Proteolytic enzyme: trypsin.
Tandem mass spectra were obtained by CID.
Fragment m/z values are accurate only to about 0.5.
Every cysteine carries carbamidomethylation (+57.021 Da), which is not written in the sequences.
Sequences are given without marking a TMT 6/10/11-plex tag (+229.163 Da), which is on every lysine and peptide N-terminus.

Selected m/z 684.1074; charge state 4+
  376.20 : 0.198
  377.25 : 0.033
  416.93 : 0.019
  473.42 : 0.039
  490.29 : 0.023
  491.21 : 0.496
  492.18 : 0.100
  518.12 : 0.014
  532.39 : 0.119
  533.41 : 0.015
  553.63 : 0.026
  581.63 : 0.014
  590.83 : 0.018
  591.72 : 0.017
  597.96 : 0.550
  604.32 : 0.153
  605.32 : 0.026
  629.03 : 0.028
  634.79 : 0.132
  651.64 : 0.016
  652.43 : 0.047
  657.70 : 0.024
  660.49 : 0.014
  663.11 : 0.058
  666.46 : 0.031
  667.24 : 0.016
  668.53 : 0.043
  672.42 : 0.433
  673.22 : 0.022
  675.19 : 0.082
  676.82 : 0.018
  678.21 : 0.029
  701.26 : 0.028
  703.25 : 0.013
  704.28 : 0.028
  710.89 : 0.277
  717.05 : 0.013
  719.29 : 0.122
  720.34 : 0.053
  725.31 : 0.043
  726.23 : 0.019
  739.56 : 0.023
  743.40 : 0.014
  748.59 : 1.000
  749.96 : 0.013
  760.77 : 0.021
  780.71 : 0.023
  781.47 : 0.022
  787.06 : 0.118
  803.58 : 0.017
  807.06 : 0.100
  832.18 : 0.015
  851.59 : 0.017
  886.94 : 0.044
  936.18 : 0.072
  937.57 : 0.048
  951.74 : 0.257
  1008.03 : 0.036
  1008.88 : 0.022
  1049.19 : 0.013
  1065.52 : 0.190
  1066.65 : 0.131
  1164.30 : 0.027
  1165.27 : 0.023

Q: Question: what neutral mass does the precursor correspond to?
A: 2732.400 Da, the result of (m/z minus 1.00728) times 4.

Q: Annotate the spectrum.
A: y1 = 376.20; y2 = 491.21; y3 = 604.32; y4 = 719.29; b5^2+ = 532.39; b6^2+ = 597.96; b8^2+ = 675.19; b9^2+ = 725.31; b10^2+ = 807.06; b11^2+ = 886.94; b12^2+ = 951.74; b13^2+ = 1008.03; b14^2+ = 1065.52; y4-H2O = 701.26; y2 13C = 492.18; y3 13C = 605.32; y4 13C = 720.34

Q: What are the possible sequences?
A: FKDDVMPGTYCEIDLDK
Certainty: 99%